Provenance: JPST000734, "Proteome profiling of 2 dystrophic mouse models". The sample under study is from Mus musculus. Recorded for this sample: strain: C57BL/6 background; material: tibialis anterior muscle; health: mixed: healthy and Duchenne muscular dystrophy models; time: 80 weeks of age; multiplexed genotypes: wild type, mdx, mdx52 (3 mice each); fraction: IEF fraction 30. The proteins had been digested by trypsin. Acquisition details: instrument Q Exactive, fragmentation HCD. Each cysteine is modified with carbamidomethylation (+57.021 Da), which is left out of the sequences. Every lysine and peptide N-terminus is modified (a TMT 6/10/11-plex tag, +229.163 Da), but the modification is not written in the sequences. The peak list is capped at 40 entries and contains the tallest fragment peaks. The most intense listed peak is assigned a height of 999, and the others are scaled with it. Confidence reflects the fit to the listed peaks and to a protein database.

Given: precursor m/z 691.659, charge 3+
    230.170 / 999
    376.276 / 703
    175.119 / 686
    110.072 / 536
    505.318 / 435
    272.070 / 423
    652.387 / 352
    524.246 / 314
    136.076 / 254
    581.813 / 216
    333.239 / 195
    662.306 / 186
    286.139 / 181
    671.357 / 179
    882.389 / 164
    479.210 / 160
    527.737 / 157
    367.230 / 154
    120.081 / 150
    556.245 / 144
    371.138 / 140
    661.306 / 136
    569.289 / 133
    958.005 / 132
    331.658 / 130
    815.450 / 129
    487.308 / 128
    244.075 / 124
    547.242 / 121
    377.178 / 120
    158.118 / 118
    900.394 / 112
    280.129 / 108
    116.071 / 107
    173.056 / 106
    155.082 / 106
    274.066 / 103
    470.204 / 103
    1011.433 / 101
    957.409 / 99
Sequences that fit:
1. HSDTDDGPGM(+15.99)YFEK (prob. 0.99)
Intensity explained: 57% | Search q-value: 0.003 | From protein: Cardiomyopathy-associated protein 5 (Cmya5, Q70KF4) | Protein's organism: Mus musculus | Order not shown by the fragments: S2-D3, T4-D6
Interpreted peaks: 110.072 [imm. H] | 120.081 [imm. F] | 136.076 [imm. Y] | 155.082 [internal GP] | 173.056 [internal DG] | 230.170 [tag ion] | 367.230 [b1] | 376.276 [y1] | 470.204 [b7-H2O^2] | 479.210 [b7^2] | 487.308 [y2-H2O] | 505.318 [y2] | 527.737 [b8^2] | 547.242 [b9-H2O^2] | 556.245 [b9^2] | 569.289 [b3] | 652.387 [y3] | 815.450 [y4] | 900.394 [b6] | 957.409 [b7]